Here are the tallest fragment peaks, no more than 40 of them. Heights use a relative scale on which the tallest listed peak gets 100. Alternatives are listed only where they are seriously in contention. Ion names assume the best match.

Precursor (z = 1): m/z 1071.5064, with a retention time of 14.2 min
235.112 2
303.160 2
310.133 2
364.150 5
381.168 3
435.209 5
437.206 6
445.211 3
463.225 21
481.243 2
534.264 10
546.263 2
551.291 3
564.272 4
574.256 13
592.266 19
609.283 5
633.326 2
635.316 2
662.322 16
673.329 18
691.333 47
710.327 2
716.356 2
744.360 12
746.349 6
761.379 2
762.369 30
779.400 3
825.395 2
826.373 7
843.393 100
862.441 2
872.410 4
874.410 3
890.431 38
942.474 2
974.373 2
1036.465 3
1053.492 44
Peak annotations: y2 +QY at 310.133; y3 +A at 381.168; y5 +EV at 609.283; y6 +H at 746.349; y7 +P at 843.393; y8 +V at 942.474; b4 at 463.225; b5 +E at 592.266; b6 +V at 691.333; b7 +A at 762.369; b8 +Q at 890.431; y7-H2O at 825.395; y7-NH3 at 826.373; b4-H2O at 445.211; b5-H2O at 574.256; b6-H2O at 673.329; b7-H2O at 744.360; b8-H2O at 872.410; a5 at 564.272; a8 at 862.441; p-H2O at 1053.492; PH internal at 235.112; HEVA internal at 437.206; PHEVA internal at 534.264; PHEVAQ internal at 662.322
Matches: {"EVPHEVAQY": 0.99}
Molecular formula: C48H70N12O16; Calculated mass: 1070.5033 Da; Bond coverage: 8 of 8; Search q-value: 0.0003; Taxon: Homo sapiens; Residues the ladder does not order: none

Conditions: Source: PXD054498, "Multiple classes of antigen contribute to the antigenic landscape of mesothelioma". The sample under study is from Homo sapiens. Experimental condition: material: pleural effusion cells; clinical group: epithelioid malignant pleural mesothelioma; extract: HLA class I peptides (W6/32 immunoprecipitation). The peptides were not produced by a protease digestion step. MS instrument: Bruker Daltonics timsTOF series.